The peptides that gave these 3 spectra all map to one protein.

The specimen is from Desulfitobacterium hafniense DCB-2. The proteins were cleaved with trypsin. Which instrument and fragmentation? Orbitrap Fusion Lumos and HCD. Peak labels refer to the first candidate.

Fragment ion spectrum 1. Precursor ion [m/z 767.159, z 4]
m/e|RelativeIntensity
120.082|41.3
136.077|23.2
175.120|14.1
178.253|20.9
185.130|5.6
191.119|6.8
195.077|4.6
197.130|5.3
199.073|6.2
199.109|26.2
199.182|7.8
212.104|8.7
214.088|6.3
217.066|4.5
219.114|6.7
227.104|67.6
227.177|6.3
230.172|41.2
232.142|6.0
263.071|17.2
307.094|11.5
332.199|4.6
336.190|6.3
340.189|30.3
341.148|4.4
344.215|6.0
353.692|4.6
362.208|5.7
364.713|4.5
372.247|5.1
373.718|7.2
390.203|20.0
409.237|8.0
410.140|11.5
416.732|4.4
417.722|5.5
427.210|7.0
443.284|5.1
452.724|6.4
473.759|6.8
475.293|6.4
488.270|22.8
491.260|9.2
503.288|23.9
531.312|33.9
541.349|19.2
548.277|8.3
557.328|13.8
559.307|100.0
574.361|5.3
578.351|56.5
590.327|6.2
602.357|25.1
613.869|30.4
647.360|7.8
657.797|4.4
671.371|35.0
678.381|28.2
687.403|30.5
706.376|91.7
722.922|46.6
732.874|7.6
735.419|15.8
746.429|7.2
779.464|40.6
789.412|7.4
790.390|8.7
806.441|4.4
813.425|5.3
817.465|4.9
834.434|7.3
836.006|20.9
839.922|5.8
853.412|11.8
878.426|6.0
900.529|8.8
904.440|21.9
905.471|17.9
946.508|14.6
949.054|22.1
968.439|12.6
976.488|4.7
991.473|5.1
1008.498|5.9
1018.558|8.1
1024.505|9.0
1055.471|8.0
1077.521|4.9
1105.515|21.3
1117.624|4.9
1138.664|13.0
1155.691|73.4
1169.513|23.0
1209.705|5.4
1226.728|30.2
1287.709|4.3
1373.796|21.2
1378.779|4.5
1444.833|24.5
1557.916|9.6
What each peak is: F immonium (120.082) | y1 (175.120) | int IA (185.130) | int AF-CO (191.119) | int PV (197.130) | int PE-CO (199.109) | int II-CO (199.182) | int NP (212.104) | int AF (219.114) | int PE (227.104) | int II (227.177) | intact tag (230.172) | y2 (232.142) | int M[Oxidation]D (263.071) | int IAF (332.199) | int PEI (340.189) | int NPE (341.148) | b2 (344.215) | int FM[Oxidation]D (410.140) | b4 (488.270) | a5 (531.312) | y5 (541.349) | b5 (559.307) | y8 2+ (578.351) | y9 2+ (613.869) | a6 (678.381) | y10 2+ (687.403) | b6 (706.376) | y11 2+ (722.922) | y12 2+ (779.464) | b7-CH4SO (789.412) | y13 2+ (836.006) | b7 (853.412) | y14 2+ (900.529) | b8-CH4SO (904.440) | y15 2+ (949.054) | b8 (968.439) | b9-CH4SO (991.473) | b9 (1055.471) | b10-CH4SO (1105.515) | y8-NH3 (1138.664) | y8 (1155.691) | b10 (1169.513) | y9-NH3 (1209.705) | y9 (1226.728) | y10 (1373.796) | y11 (1444.833) | y12 (1557.916)
Likeliest peptide: [TMT6plex]-GGSGAFM[Oxidation]DSNPEIIAFAPC[Carbamidomethyl]K[TMT6plex]PVLGR
Reliability: secure, 99%
Apparently also in the isolation window: [TMT6plex]-TSGATVAEVAAAVSM[Oxidation]GSLM[Oxidation]GAR (3+), giving b5 (647.360) | b6 (746.429) | b7 (817.465) | b8 (946.508)

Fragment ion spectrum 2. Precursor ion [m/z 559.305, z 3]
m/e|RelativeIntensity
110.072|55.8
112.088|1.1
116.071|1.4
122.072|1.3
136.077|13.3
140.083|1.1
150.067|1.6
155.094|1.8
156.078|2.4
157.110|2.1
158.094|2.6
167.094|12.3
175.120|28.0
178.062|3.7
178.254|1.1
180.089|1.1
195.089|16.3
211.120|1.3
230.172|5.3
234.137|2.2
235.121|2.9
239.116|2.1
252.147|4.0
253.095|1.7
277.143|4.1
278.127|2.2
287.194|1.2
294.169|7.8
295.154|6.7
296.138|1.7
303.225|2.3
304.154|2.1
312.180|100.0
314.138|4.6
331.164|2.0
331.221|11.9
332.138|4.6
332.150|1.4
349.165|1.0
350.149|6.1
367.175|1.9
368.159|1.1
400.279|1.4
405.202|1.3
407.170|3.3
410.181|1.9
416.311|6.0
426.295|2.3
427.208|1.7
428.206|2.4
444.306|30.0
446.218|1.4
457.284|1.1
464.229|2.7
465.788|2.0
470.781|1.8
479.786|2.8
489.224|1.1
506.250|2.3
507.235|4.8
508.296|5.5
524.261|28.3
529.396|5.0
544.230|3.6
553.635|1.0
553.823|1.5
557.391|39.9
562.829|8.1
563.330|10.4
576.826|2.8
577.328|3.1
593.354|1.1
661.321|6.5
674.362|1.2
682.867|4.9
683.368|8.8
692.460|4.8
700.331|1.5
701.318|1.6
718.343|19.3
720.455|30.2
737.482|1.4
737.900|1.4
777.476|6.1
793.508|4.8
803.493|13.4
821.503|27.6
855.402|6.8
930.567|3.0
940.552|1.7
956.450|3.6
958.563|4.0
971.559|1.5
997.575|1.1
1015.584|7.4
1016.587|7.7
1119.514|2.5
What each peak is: H immonium (110.072) | R-NH3 immonium (112.088) | Y immonium (136.077) | y1-H2O (157.110) | y1-NH3 (158.094) | int HG-CO (167.094) | y1 (175.120) | int HG (195.089) | int TH-CO (211.120) | intact tag (230.172) | int HP (235.121) | int TH (239.116) | int DH (253.095) | int THG-H2O (278.127) | y2-H2O (294.169) | y2-NH3 (295.154) | int THG (296.138) | a1 (303.225) | y2 (312.180) | y5 2+ (331.164) | b1 (331.221) | int HGH (332.150) | int HPD (350.149) | int GHPD (407.170) | y3-NH3 (410.181) | a2 (416.311) | b2-H2O (426.295) | y3 (427.208) | y7 2+ (428.206) | b2 (444.306) | b6-H2O 2+ (470.781) | b6 2+ (479.786) | y4-H2O (506.250) | y4-NH3 (507.235) | b7 2+ (508.296) | y4 (524.261) | a3 (529.396) | b3 (557.391) | b8 2+ (576.826) | b8 2+ 13C (577.328) | y5 (661.321) | b10 2+ (682.867) | a4 (692.460) | y6-H2O (700.331) | y6-NH3 (701.318) | y6 (718.343) | b4 (720.455) | a5 (793.508) | b5-H2O (803.493) | b5 (821.503) | y7 (855.402) | a6 (930.567) | b6-H2O (940.552) | y8 (956.450) | b6 (958.563) | b7-H2O (997.575) | b7 (1015.584) | b7 13C (1016.587) | y9 (1119.514)
Likeliest peptide: [TMT6plex]-TIIYTHGHPDHR
Reliability: secure, 99%

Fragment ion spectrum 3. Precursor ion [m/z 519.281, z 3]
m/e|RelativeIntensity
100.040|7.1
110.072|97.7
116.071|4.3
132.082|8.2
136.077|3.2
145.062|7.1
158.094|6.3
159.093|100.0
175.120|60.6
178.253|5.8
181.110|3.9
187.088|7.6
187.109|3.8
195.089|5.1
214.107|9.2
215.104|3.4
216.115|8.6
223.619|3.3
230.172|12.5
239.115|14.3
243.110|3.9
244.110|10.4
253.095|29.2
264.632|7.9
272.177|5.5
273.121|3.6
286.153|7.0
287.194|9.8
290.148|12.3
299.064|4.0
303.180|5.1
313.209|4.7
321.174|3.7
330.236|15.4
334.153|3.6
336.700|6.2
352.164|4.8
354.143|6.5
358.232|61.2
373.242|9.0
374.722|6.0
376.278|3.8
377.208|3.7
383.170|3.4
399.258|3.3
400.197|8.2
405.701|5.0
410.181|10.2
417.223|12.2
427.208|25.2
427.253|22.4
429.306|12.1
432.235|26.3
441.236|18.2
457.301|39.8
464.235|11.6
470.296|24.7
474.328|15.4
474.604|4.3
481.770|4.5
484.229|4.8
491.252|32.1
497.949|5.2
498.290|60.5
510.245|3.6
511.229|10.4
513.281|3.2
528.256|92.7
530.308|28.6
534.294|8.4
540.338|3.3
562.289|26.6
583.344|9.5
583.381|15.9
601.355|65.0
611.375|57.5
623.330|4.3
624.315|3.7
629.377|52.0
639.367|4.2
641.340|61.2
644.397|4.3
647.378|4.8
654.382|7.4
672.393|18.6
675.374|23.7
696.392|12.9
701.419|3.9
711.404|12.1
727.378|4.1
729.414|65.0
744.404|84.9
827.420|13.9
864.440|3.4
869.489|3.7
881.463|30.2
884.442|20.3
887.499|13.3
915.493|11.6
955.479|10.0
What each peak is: H immonium (110.072) | y1-NH3 (158.094) | y1 (175.120) | intact tag (230.172) | y2-NH3 (286.153) | y2 (303.180) | int HDV (352.164) | b1 (377.208) | y3-NH3 (400.197) | y3 (417.223) | b2-CH4SO (427.253) | y7-H2O 2+ (432.235) | y7 2+ (441.236) | b6 2+ (464.235) | b2 (491.252) | precursor-CH4SO 3+ (497.949) | b3-CH4SO (498.290) | precursor-H2O 3+ (513.281) | y4 (530.308) | a3 (534.294) | b3 (562.289) | b4-CH4SO (611.375) | y5 (629.377) | a4 (647.378) | b4 (675.374) | y6-NH3 (727.378) | y6 (744.404) | y7-NH3 (864.440) | y7 (881.463)
Likeliest peptide: [TMT6plex]-M[Oxidation]NALHDVLNQR
Reliability: secure, 99%

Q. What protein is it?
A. Beta-lactamase domain protein (Dhaf_0271, B8G0S0).

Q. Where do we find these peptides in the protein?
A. TIIYTHGHPDHR (79-90), GGSGAFMDSNPEIIAFAPCKPVLGR (91-115), MNALHDVLNQR (116-126).

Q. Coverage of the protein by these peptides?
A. 48 out of 425 residues (11%).